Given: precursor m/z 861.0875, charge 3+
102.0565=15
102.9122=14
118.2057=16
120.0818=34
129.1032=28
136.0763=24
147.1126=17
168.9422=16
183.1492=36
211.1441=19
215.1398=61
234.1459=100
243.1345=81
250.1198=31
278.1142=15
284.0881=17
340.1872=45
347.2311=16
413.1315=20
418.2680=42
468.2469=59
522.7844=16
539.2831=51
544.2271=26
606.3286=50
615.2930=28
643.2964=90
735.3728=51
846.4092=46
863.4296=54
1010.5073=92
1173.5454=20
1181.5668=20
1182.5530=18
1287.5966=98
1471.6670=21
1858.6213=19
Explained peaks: y1 147.1126; y2 234.1459; y3 347.2311; y4 418.2680; y6 606.3286; y7 735.3728; y8 863.4296; y9 1010.5073; y11 1287.5966; b2 243.1345; b5 544.2271; b6 643.2964; b11 1181.5668; y1-H2O 129.1032; y8-NH3 846.4092; a2 215.1398; internal-PL-CO 183.1492; internal-PL 211.1441; internal-NY-CO 250.1198; internal-NY 278.1142; internal-PLE 340.1872; internal-PLEQ 468.2469; internal-PLEQA 539.2831; immonium E 102.0565; immonium F 120.0818; immonium Y 136.0763
Hits: {"LEEGDVPLEQAINYFQEGMALSK": "99%"}
PTMs: none; Elemental formula: C114H177N27O39S; Theoretical neutral mass: 2580.2418 Da; Matched intensity: 85%; Backbone bonds with an ion: 13 of 22; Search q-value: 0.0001; Source protein: Exodeoxyribonuclease 7 small subunit (xseB, P54522); Position in protein: 26-48; Precursor neutral mass: 2580.241 Da

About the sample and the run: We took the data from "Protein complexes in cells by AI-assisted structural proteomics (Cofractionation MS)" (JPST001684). The sample under study is from Bacillus subtilis subsp. subtilis str. 168. Sample conditions: strain: 168. Protease for the digest: trypsin. Instrument for these spectra: Q Exactive.